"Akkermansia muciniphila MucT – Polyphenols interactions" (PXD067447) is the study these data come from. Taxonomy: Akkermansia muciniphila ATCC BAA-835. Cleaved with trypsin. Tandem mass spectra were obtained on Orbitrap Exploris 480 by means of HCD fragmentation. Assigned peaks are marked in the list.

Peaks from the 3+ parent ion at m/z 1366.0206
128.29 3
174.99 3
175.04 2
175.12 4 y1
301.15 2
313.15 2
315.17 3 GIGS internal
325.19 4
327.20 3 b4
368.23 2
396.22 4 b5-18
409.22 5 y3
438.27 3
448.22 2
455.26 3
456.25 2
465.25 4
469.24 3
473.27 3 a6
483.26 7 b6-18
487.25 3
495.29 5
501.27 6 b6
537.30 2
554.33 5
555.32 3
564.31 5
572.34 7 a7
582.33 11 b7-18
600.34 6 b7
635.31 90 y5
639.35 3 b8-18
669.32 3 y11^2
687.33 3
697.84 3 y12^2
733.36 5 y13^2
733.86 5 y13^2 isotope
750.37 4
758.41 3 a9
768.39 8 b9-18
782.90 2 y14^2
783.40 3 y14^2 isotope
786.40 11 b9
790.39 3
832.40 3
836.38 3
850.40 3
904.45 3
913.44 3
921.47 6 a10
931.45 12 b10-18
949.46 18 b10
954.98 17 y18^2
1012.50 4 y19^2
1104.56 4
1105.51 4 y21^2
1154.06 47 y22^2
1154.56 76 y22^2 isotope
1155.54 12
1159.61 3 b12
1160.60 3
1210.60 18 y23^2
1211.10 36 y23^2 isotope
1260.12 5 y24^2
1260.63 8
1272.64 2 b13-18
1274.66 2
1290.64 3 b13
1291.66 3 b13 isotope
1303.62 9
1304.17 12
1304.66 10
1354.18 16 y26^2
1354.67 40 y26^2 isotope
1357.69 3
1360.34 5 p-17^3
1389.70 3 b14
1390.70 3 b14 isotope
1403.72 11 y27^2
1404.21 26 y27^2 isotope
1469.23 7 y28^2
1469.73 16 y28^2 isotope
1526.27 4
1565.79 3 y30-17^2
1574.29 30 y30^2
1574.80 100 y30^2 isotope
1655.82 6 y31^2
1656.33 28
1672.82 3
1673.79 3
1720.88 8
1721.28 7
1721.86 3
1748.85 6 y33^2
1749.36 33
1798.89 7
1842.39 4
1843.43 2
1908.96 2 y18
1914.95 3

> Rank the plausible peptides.
VGIGSSVGEYPLMVTSVLPGEDGSTVVAGNAVRFDPESFR
ID confidence: secure

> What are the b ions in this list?
b4, b6, b7, b9, b10, b12, b13 and b14.

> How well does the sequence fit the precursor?
The theoretical value, m/z 1366.0159, yields a relative error of +3.4 ppm.